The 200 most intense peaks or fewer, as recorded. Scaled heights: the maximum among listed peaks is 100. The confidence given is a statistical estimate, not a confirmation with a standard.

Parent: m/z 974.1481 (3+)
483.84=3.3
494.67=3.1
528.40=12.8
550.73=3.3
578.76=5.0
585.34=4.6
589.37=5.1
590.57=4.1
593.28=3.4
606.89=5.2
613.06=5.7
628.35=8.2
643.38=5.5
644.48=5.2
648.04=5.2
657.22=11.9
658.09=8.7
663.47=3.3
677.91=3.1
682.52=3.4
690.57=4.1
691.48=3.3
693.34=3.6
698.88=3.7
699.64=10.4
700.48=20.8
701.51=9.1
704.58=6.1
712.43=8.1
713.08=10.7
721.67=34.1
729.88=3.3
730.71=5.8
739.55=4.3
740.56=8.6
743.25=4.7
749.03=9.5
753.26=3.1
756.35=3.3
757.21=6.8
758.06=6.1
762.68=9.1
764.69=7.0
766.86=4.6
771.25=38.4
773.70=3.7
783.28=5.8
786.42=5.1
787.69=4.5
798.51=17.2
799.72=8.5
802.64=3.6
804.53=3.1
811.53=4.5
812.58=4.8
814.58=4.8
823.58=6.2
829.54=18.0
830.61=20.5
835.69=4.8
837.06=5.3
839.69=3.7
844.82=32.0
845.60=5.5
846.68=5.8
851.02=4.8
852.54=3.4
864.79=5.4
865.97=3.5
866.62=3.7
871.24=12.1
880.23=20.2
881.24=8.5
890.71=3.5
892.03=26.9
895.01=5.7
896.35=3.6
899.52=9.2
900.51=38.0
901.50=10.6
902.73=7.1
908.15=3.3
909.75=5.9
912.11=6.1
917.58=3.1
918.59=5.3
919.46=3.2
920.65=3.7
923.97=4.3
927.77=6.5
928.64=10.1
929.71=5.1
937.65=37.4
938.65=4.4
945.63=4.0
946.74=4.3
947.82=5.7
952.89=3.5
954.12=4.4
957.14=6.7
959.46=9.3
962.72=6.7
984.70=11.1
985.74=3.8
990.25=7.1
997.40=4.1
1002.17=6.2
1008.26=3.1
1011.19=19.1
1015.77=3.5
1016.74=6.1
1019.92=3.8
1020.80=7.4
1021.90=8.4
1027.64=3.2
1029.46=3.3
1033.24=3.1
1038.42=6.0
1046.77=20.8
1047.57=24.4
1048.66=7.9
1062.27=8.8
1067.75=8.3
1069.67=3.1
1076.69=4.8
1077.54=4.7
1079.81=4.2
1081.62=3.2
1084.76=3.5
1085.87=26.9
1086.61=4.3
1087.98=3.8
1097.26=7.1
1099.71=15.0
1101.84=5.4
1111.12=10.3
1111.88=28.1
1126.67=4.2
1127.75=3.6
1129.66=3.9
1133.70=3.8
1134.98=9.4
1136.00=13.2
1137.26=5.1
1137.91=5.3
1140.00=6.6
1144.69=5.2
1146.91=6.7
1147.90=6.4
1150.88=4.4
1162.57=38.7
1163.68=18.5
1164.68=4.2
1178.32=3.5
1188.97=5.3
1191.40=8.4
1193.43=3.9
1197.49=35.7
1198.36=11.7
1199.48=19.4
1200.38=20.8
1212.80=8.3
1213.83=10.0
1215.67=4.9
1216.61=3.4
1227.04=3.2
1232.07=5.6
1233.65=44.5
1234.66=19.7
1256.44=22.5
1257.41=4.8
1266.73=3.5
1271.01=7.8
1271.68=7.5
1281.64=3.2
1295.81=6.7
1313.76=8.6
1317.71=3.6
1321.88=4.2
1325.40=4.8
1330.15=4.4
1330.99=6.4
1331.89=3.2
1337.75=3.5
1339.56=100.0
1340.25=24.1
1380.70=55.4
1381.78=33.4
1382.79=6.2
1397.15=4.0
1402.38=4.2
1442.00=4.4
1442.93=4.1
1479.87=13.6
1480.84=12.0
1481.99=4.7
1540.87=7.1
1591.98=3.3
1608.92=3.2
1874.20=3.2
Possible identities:
* VKREDAVWDLTQVFADFAEGDFHPK [0.99]
Monoisotopic mass: 2919.4192 Da
Error: +1.1 ppm
Bonds covered: 18 of 24
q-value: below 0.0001
Source protein: Uncharacterized protein SAV0968 (SAV0968, Q99VC2)
Position in protein: 18-42
Order not shown by the fragments: V1-D5, F22-H23, P24-K25
What each peak is:
528.40 y4
643.38 y5
700.48 y6
829.54 y7
900.51 y8
1047.57 y9
1162.57 y10
1233.65 y11
1380.70 y12
1479.87 y13
740.56 y13^2
1062.27 y18^2
1111.88 y19^2
628.35 b5
798.51 b7
984.70 b8
1099.71 b9
1212.80 b10
1313.76 b11
721.67 b12^2
1540.87 b13
771.25 b13^2
844.82 b14^2
880.23 b15^2
937.65 b16^2
1011.19 b17^2
1046.77 b18^2
1111.12 b19^2
1197.49 b21^2
1339.56 b23^2
1081.62 b9-H2O
712.43 b12-H2O^2
871.24 b15-H2O^2
928.64 b16-H2O^2
701.51 y6+i
901.50 y8+i
985.74 b8+i
1048.66 y9+i
1163.68 y10+i
1234.66 y11+i
1381.78 y12+i
1480.84 y13+i

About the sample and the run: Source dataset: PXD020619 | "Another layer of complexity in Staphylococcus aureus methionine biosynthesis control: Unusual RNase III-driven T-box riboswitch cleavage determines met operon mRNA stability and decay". The sample was sourced from Staphylococcus aureus subsp. aureus str. Newman. Peptides were produced with trypsin as the protease. Fragmented using CID. Fragment m/z values are accurate only to about 0.5.